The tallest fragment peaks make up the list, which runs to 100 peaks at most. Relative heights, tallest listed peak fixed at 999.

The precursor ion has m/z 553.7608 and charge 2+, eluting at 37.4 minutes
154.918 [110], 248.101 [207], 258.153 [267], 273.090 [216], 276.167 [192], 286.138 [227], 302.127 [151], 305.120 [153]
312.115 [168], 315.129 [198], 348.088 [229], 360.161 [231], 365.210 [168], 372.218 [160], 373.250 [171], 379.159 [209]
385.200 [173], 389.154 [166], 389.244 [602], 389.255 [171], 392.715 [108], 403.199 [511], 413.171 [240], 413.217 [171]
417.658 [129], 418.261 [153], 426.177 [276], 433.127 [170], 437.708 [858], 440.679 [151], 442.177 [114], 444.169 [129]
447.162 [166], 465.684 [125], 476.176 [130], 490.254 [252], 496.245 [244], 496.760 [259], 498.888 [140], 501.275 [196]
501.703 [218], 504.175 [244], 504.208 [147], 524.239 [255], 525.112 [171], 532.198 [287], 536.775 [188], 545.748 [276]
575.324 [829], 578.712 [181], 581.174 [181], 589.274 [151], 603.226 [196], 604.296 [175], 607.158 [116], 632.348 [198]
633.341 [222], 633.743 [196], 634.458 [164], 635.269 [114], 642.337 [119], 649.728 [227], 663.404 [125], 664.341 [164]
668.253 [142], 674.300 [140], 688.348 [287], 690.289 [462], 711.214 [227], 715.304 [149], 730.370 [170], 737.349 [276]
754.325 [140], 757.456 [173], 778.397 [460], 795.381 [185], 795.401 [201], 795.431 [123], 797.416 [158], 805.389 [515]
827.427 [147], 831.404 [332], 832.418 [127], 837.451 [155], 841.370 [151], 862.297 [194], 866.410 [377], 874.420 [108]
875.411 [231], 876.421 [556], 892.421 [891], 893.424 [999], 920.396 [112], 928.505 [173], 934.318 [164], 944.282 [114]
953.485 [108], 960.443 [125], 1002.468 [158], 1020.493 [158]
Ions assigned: 276.167 is y2 +TR | 389.255 is y3 +I | 575.324 is y4 +W | 632.348 is y5 +G | 795.401 is y6 +Y | 892.421 is y7 +N(-17.03) | 496.245 is y8++ +V | 312.115 is b3 +DVN(-17.03) | 532.198 is b5 +YG | 258.153 is y2-H2O | 372.218 is y3-NH3 | 778.397 is y6-NH3 | 874.420 is y7-H2O | 875.411 is y7-NH3 | 437.708 is y7-H2O++ | 504.208 is a5 | 893.424 is y7 isotope
Best candidate: DVN(-17.03)YGWITR, more likely than not, 75%
Observed mass: 1105.507 Da

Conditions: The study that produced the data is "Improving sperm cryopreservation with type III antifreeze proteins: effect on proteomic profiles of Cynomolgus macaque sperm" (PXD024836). The sample: organism: Macaca fascicularis; material: sperm. Protease for the digest: trypsin. Spectrometer: timsTOF Pro.